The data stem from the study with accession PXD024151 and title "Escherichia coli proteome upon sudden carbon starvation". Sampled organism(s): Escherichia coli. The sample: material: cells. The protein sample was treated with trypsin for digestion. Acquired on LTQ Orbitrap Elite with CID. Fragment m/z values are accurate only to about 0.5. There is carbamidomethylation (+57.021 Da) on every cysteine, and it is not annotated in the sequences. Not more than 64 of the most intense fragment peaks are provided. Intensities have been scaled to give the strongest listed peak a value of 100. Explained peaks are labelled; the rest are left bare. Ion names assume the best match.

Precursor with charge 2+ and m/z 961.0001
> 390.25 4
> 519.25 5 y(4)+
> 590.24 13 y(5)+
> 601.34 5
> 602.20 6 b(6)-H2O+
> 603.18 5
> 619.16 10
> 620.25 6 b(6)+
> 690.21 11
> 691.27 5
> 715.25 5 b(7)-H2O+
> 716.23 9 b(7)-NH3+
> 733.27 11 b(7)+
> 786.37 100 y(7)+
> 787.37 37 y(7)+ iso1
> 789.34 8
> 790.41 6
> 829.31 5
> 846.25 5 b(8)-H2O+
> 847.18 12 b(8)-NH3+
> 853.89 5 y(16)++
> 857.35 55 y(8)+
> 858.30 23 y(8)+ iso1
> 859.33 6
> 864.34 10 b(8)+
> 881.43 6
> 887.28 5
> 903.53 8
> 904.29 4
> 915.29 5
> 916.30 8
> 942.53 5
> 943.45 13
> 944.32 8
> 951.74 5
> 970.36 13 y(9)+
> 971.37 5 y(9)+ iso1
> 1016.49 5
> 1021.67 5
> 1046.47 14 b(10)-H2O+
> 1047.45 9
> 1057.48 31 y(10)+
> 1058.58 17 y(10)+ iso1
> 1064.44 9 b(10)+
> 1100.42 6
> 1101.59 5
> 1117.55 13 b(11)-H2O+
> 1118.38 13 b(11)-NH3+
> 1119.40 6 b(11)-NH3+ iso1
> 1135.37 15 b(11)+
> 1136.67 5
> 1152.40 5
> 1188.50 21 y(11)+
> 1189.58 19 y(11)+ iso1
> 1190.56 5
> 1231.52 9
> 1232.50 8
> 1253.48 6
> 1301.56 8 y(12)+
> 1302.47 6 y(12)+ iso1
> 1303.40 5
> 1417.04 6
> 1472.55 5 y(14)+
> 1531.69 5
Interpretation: LTYAGNLMSLAPVAQSER - secure
Modified residues: none
Precursor error: +4.2 ppm
Intensity explained: 70%
Cleavages seen: 10 of 17
Residues whose order the peaks leave open: L1-T2, Y3-A4, G5-N6, P12-V13, Q15-R18